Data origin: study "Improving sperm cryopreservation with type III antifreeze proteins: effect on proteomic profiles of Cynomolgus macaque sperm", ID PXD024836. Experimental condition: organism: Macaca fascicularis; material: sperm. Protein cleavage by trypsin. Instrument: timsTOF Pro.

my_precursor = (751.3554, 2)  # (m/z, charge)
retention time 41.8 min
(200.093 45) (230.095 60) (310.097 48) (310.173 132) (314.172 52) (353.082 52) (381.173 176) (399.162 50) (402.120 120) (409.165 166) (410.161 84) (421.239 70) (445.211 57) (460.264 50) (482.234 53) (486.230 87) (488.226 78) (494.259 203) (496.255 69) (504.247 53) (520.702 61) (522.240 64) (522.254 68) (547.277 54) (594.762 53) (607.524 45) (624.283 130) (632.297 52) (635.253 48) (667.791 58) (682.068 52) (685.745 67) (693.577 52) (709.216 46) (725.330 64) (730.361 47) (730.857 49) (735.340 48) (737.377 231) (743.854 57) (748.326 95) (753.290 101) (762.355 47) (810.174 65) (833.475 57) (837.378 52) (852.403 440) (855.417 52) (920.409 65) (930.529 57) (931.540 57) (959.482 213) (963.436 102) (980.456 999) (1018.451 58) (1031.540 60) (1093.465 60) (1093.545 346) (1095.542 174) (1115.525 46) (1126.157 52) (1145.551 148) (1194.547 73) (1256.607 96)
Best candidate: SSAYLQDIENAYK, probability 99%
Modified residues: none
Error: -8.9 ppm
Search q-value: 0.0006
Measured neutral mass: 1500.696 Da
Peak annotations: 310.17 = y2+ | 381.17 = a4+ | 409.17 = b4+ | 494.26 = a5+ | 504.25 = b5-H2O+ | 522.25 = b5+ | 547.28 = y9++ | 624.28 = y5+ | 632.30 = b6-H2O+ | 737.38 = y6+ | 852.40 = y7+ | 963.44 = y8-NH3+ | 980.46 = y8+ | 1093.55 = y9+ | 1256.61 = y10+